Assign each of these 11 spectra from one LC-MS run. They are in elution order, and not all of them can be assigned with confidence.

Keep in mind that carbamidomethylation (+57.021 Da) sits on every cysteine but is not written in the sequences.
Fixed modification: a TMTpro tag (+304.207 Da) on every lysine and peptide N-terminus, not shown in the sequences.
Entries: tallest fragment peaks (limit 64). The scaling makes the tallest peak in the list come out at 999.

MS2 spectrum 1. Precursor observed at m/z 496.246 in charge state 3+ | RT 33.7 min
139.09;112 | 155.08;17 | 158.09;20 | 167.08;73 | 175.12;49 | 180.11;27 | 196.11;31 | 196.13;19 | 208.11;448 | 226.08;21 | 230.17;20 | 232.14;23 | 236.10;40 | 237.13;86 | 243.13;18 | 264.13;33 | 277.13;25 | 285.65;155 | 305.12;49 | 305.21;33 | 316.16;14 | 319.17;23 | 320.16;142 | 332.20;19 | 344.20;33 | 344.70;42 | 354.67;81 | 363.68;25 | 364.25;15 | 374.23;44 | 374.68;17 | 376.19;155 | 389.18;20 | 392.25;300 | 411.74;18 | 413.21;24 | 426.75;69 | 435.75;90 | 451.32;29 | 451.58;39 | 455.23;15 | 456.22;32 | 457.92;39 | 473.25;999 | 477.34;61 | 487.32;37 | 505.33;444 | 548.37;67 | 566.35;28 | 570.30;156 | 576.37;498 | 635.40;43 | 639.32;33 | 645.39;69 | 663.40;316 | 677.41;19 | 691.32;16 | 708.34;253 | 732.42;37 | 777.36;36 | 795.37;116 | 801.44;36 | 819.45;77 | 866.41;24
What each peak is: 175.12: y1 +R, 232.14: y2 +G, 319.17: y3 +S, 376.19: y4 +G, 473.25: y5 +P, 237.13: y5++, 570.30: y6 +P, 285.65: y6++, 392.25: b1 +S, 505.33: b2 +L, 576.37: b3 +A, 663.40: b4 +S, 158.09: y1-NH3, 455.23: y5-H2O, 456.22: y5-NH3, 639.32: y7-H3PO4, 320.16: y7-H3PO4++, 363.68: y8-H3PO4++, 487.32: b2-H2O, 645.39: b4-H2O, 732.42: b5-H2O, 819.45: b6-H3PO4, 364.25: a1, 477.34: a2, 548.37: a3, 635.40: a4, 155.08: internal PG, 305.21: whole tag
ID: SLASSS[Phospho]PPGSGR [confident, 98%]
Source protein: Liprin-alpha-1 (PPFIA1, Q13136)
Position in protein: 688-699

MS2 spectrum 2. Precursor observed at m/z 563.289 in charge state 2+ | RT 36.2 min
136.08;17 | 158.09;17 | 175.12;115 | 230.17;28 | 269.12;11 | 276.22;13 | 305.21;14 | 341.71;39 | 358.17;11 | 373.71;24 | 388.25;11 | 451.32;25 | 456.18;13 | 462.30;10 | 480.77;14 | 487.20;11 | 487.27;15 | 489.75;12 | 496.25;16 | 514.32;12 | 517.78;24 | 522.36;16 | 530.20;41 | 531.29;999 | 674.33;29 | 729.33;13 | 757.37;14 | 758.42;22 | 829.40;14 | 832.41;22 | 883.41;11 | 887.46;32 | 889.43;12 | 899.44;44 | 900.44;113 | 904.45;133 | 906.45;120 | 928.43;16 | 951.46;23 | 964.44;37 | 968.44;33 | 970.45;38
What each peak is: 175.12: y1 +R, 674.33: y6, 951.46: b6, 158.09: y1-NH3, 269.12: y2-NH3, 487.20: y4-NH3, 887.46: b6-CH4SO, 531.29: parent-CH4SO++, 305.21: whole tag
ID: M[Oxidation]GLSME[Dehydrated]R [unlikely, 15%]; alternatively M[Oxidation]GLS[Dehydrated]MER [unlikely, 15%]
Too few site-determining ions to place the modification firmly.

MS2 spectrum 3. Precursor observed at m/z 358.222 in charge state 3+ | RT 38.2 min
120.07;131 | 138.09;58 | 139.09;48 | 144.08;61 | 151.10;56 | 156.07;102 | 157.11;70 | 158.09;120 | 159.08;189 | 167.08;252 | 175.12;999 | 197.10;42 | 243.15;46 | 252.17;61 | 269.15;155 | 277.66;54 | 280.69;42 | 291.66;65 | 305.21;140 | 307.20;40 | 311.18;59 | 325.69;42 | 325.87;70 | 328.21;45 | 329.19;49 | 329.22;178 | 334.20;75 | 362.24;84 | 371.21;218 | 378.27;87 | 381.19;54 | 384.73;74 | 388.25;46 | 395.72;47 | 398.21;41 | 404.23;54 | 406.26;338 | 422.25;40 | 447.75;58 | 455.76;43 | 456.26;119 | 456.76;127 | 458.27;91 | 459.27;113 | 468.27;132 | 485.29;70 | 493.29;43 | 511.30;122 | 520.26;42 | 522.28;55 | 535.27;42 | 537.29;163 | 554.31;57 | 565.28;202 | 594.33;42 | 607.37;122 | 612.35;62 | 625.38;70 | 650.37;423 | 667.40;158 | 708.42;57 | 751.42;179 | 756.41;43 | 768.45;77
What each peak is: 175.12: y1 +R, 485.29: y4 +PGR, 243.15: y4++, 554.31: y5 +S[Dehydrated], 277.66: y5++, 667.40: y6 +L, 334.20: y6++, 406.26: b1 +T, 157.11: y1-H2O, 158.09: y1-NH3, 371.21: y3-NH3, 468.27: y4-NH3, 537.29: y5-NH3, 269.15: y5-NH3++, 650.37: y6-NH3, 325.69: y6-NH3++, 378.27: a1, 139.09: internal S[Dehydrated]P-CO, 167.08: internal S[Dehydrated]P, 311.18: internal PGR, 305.21: whole tag
ID: TLS[Dehydrated]PGRR [probable, 90%]
Source protein: Serine/threonine-protein kinase PRP4 homolog (PRP4K, Q13523)
Position in protein: 385-391

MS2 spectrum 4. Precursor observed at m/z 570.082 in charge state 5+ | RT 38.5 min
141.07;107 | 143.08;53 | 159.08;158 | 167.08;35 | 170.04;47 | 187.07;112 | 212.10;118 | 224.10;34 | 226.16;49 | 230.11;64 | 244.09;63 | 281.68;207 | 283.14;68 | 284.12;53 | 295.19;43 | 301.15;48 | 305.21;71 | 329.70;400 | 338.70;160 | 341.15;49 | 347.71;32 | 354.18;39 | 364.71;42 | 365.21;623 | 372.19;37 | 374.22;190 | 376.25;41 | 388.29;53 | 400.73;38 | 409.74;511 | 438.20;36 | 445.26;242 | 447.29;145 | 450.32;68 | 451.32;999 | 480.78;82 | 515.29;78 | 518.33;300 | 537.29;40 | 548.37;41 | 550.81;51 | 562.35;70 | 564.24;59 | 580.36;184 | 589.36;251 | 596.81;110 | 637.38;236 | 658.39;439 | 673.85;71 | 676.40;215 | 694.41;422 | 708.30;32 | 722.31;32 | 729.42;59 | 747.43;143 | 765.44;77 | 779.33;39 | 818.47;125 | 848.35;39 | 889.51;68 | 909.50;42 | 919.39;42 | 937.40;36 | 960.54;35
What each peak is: 451.32: y1 +K, 226.16: y1++, 580.36: y2 +E, 637.38: y3 +G, 694.41: y4 +G, 347.71: y4++, 765.44: y5 +A, 909.50: y7 +GS, 596.81: y10++ +PGE, 673.85: y12++ +PG, 376.25: b1 +A, 447.29: b2 +A, 518.33: b3 +A, 589.36: b4 +A, 676.40: b5 +S, 747.43: b6 +A, 818.47: b7 +A, 889.51: b8 +A, 960.54: b9 +A, 562.35: y2-H2O, 281.68: y2-H2O++, 338.70: y4-H2O++, 374.22: y5-H2O++, 658.39: b5-H2O, 729.42: b6-H2O, 141.07: internal AS-H2O, 143.08: internal AA, 159.08: internal AS, 187.07: internal GE, 212.10: internal GPG, 230.11: internal AAS, 244.09: internal GEG, 284.12: internal PGE, 301.15: internal AAAS, 341.15: internal GPGE, 438.20: internal PGPGE, 305.21: whole tag
ID: AAAASAAAAS[Phospho]AASGSPGPGEGSAGGEK [probable, 95%]
Source protein: Transcription intermediary factor 1-beta (TRIM28, Q13263)
Position in protein: 5-31

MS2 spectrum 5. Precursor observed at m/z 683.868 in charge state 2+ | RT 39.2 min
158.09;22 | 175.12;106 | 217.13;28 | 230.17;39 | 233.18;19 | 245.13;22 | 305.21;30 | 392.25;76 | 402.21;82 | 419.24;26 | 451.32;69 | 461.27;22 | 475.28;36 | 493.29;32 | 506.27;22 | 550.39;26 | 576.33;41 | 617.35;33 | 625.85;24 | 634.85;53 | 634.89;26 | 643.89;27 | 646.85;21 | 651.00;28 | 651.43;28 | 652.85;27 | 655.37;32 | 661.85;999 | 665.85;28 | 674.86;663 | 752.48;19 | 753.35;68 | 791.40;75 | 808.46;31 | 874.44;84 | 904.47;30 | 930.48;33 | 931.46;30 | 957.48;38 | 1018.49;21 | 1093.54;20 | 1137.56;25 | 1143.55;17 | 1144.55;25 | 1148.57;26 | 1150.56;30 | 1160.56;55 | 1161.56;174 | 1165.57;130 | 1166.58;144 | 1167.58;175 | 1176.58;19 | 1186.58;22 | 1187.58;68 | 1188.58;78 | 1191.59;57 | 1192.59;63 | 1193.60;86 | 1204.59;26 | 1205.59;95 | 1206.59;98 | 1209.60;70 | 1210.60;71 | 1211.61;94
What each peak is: 175.12: y1 +R, 419.24: y3 +PF, 506.27: y4 +S, 791.40: y7 +PTS, 874.44: y8 +T[Dehydrated], 392.25: b1 +S, 493.29: b2 +T, 576.33: b3 +T[Dehydrated], 158.09: y1-NH3, 402.21: y3-NH3, 957.48: y9-H2O, 475.28: b2-H2O, 655.37: b4-H2O, 930.48: b7-H2O, 674.86: parent-H2O++, 305.21: whole tag
ID: STT[Dehydrated]PTSSPFR [probable, 90%]
Source protein: Protein PRRC2C (PRRC2C, Q9Y520)
Position in protein: 2680-2689

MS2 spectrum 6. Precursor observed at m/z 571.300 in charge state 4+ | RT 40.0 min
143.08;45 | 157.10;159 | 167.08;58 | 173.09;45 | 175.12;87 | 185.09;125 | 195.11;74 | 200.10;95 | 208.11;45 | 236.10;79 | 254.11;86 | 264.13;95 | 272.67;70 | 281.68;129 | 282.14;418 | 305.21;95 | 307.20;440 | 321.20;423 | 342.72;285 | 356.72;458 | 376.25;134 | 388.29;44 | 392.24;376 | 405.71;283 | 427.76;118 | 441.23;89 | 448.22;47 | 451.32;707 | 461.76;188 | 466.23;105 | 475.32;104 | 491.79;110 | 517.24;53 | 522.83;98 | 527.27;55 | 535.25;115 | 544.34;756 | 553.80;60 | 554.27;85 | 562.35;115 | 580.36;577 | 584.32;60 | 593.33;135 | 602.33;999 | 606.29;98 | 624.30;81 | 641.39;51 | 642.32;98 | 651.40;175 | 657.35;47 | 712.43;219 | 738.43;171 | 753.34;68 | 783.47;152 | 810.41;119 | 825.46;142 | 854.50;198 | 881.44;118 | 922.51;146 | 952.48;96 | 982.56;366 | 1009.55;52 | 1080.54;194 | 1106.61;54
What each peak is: 451.32: y1 +K, 580.36: y2 +E, 376.25: b1 +A, 562.35: y2-H2O, 281.68: y2-H2O++, 305.21: whole tag
ID: AAM[Oxidation]TDAMVPRSSYEK with an M+1 precursor [likely, 80%]

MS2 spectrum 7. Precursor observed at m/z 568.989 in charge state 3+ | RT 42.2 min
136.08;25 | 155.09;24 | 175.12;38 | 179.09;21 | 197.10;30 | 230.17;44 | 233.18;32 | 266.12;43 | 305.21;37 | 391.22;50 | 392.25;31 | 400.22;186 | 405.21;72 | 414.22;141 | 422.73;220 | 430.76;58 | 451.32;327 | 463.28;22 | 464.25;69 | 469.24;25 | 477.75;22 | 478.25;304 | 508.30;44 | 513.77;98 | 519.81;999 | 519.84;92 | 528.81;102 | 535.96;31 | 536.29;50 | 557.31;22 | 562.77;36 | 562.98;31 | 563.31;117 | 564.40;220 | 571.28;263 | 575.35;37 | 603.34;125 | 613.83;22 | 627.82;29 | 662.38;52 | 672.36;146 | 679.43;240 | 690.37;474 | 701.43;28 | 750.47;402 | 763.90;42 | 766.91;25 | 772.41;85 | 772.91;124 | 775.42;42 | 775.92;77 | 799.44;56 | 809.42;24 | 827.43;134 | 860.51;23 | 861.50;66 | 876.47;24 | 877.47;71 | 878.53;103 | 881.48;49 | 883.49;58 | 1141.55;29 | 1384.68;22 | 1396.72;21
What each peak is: 451.32: y1 +K, 564.40: y2 +I, 679.43: y3 +D, 750.47: y4 +A, 878.53: y5 +Q, 508.30: y6++ +H, 392.25: b1 +S, 463.28: b2 +A, 603.34: b4 +S[Dehydrated]A, 690.37: b5 +S, 827.43: b6 +H, 414.22: b6++, 478.25: b7++ +Q, 513.77: b8++ +A, 1141.55: b9 +D, 571.28: b9++, 627.82: b10++ +I, 860.51: y5-H2O, 861.50: y5-NH3, 430.76: y5-H2O++, 672.36: b5-H2O, 809.42: b6-H2O, 405.21: b6-H2O++, 469.24: b7-H2O++, 562.77: b9-NH3++, 575.35: a4, 662.38: a5, 799.44: a6, 562.98: parent-H2O+++, 563.31: parent-NH3+++, 266.12: internal HQ, 305.21: whole tag
ID: SAS[Dehydrated]ASHQADIK [likely, 70%]; alternatively SASAS[Dehydrated]HQADIK [unlikely, 15%]
Too few site-determining ions to place the modification firmly.
Source protein: Delta(14)-sterol reductase LBR (LBR, Q14739)
Position in protein: 97-107

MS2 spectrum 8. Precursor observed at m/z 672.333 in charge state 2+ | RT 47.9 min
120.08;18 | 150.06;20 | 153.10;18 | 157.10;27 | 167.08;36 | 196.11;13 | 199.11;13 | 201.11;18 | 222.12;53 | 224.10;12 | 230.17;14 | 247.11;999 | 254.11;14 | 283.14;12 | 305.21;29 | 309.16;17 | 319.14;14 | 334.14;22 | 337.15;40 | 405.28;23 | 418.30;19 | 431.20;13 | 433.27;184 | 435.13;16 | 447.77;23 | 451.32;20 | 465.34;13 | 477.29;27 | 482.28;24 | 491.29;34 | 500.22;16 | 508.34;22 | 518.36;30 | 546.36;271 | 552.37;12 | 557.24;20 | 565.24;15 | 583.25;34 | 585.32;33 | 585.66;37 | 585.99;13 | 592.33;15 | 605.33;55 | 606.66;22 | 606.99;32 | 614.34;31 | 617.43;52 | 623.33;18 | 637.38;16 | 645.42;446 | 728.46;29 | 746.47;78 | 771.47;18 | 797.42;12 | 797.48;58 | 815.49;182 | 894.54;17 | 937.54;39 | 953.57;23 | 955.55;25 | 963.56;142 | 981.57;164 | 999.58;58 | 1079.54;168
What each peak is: 150.06: y1 +M, 247.11: y2 +P, 334.14: y3 +S, 431.20: y4 +P, 433.27: b1 +Q, 546.36: b2 +L, 645.42: b3 +V, 746.47: b4 +T, 500.22: y5-H3PO4, 728.46: b4-H2O, 815.49: b5-H3PO4, 999.58: b7-H3PO4, 1079.54: b7-H2O, 405.28: a1, 518.36: a2, 617.43: a3, 305.21: whole tag
ID: QLVTS[Phospho]PSPM [confident, 99%]
Source protein: DNA-binding protein RFX7 (RFX7, Q2KHR2)
Position in protein: 375-383

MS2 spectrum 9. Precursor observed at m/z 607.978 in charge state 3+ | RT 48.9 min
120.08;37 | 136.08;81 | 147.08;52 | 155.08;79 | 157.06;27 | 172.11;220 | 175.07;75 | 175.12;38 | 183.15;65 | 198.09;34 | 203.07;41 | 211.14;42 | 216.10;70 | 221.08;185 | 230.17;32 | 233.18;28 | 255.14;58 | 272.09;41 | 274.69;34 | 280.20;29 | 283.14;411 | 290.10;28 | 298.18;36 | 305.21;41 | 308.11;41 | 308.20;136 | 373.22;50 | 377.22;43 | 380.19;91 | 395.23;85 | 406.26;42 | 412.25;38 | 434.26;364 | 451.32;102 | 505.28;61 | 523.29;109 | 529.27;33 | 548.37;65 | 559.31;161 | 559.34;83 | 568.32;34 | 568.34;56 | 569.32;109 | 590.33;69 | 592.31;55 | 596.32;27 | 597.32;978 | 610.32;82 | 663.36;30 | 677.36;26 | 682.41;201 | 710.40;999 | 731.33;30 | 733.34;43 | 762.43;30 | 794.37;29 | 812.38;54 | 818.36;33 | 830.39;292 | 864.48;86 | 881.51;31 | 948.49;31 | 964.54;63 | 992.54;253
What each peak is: 221.08: y2 +SD, 308.11: y3 +S, 733.34: y7, 830.39: y8 +P, 434.26: b1 +E, 597.32: b2 +Y, 710.40: b3 +I, 864.48: b5 +PG, 992.54: b6 +Q, 203.07: y2-H2O, 290.10: y3-H2O, 812.38: y8-H2O, 406.26: a1, 569.32: a2, 682.41: a3, 964.54: a6, 147.08: internal SS-CO, 155.08: internal PG, 157.06: internal SS-H2O, 175.07: internal SS, 183.15: internal IP-CO, 198.09: internal SQ-H2O, 211.14: internal IP, 216.10: internal SQ, 283.14: internal PGQ, 298.18: internal PLS, 308.20: internal PPL, 380.19: internal PGQP, 395.23: internal PPLS, 523.29: internal PPLSQ, 590.33: internal PGQPPL, 610.32: internal PPLSQS, 136.08: immonium Y, 305.21: whole tag
ID: EYIPGQPPLSQSSD [confident, 99%]
Source protein: Bifunctional glutamate/proline--tRNA ligase (EPRS1, P07814)
Position in protein: 871-884

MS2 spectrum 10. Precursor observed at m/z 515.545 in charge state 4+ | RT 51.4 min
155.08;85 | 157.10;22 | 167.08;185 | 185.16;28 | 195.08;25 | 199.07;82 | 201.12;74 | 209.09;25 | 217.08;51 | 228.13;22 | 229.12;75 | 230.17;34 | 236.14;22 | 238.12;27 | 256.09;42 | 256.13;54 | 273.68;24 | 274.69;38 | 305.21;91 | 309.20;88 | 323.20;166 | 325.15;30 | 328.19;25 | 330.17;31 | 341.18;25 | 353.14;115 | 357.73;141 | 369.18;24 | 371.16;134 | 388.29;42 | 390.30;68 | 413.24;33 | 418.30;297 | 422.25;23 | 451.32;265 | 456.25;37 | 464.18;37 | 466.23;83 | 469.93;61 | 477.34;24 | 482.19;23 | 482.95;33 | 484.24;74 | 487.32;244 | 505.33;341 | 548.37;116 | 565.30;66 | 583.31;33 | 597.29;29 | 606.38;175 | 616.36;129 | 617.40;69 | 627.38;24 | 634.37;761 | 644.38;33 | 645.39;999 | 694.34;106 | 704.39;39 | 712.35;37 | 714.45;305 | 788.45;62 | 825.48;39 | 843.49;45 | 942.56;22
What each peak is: 451.32: y1 +K, 548.37: y2 +P, 274.69: y2++, 617.40: y3 +S[Dehydrated], 309.20: y3++, 714.45: y4 +P, 357.73: y4++, 843.49: y5 +E, 422.25: y5++, 942.56: y6 +V, 418.30: b1 +L, 505.33: b2 +S, 634.37: b3 +E, 788.45: b5 +PG, 825.48: y5-H2O, 413.24: y5-H2O++, 704.39: y11-H2O++, 487.32: b2-H2O, 616.36: b3-H2O, 390.30: a1, 477.34: a2, 606.38: a3, 155.08: internal PG, 167.08: internal PS[Dehydrated], 199.07: internal SE-H2O, 201.12: internal DL-CO, 217.08: internal SE, 229.12: internal DL, 238.12: internal PGT-H2O, 256.13: internal PGT, 328.19: internal DLV, 330.17: internal TDL, 371.16: internal SEPG, 484.24: internal PGTDL, 583.31: internal PGTDLV, 305.21: whole tag
ID: LSEPGTDLVEPS[Dehydrated]PK [probable, 90%]
Source protein: PDZ domain-containing protein 8 (PDZD8, Q8NEN9)
Position in protein: 956-969

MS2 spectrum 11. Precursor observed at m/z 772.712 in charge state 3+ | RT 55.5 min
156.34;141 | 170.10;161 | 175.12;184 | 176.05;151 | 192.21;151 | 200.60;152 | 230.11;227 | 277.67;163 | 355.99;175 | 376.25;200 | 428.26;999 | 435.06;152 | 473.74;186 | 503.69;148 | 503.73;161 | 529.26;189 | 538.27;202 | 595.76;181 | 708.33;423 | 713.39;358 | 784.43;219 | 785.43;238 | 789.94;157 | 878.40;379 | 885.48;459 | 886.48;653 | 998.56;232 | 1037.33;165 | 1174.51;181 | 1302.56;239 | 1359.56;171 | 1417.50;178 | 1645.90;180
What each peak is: 175.12: y1 +R, 428.26: y4 +PVG, 713.39: y7 +GLD, 784.43: y8 +A, 885.48: y9 +T, 998.56: y10 +I, 376.25: b1 +A, 708.33: b4 +CGD, 878.40: b6-H3PO4, 230.11: internal TQ
ID: ACGDS[Phospho]TLTQITAGLDPVGR [possible, 55%]; alternatively ACGDST[Phospho]LTQITAGLDPVGR [unlikely, 25%]; alternatively ACGDSTLT[Phospho]QITAGLDPVGR [unlikely, 15%]
Too few site-determining ions to place the modification firmly.
Source protein: Guanine nucleotide-binding protein G(I)/G(S)/G(T) subunit beta-2 (GNB2, P62879)
Position in protein: 24-42

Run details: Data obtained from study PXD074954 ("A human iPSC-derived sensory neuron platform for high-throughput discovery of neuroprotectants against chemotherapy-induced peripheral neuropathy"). Taxonomy: Homo sapiens. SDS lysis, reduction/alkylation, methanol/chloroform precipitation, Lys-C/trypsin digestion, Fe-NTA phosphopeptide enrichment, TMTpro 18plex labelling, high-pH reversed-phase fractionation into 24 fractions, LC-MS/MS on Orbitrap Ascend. Recorded for this sample: run type: fraction series; extract: Fe-NTA phosphopeptide enrichment; fraction: 4. The proteins underwent trypsin digestion. Note that the data were acquired on Orbitrap Ascend with HCD fragmentation.